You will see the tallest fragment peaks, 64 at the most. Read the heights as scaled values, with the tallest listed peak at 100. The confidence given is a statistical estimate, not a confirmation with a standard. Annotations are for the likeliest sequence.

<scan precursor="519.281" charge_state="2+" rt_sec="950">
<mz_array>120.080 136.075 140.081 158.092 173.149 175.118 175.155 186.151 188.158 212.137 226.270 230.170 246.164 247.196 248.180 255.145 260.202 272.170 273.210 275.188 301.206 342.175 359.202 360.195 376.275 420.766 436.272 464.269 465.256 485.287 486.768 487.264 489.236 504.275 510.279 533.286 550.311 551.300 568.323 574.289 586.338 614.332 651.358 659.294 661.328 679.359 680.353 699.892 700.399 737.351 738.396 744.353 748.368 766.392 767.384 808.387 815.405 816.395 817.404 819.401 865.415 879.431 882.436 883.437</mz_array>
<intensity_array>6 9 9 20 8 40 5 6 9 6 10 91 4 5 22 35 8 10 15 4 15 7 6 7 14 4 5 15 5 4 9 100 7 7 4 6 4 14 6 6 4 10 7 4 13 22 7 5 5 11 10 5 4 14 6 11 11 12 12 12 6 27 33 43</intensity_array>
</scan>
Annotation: 175.118 [y1]; 272.170 [y2]; 359.202 [y3]; 487.264 [y4]; 574.289 [y5]; 737.351 [y6]; 301.206 [b1]; 464.269 [b2]; 551.300 [b3]; 679.359 [b4]; 766.392 [b5]; 158.092 [y1-NH3]; 255.145 [y2-NH3]; 342.175 [y3-NH3]; 533.286 [b3-H2O]; 273.210 [a1]; 436.272 [a2]; 738.396 [a5]; 510.279 [parent-H2O²⁺]; 136.075 [imm Y]; 230.170 [tag ion]
Peptide: [TMT6plex]-AYSQSPR
Reliability: very strong
Elemental formula: C42[13C]4H73N12[15N]O14; Calculated mass: 1036.5504 Da; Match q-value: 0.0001; Source protein: USP6 N-terminal-like protein (USP6NL, Q92738); Location: 572-578; Taxon: Homo sapiens; Residues the ladder does not order: none

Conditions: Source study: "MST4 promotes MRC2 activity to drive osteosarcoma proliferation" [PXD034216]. Species of origin: Homo sapiens. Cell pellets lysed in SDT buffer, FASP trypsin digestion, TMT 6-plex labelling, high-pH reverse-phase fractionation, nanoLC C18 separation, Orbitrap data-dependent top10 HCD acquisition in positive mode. The enzyme used for digestion was trypsin. For these measurements the instrument was Orbitrap Fusion and fragmentation was done by HCD.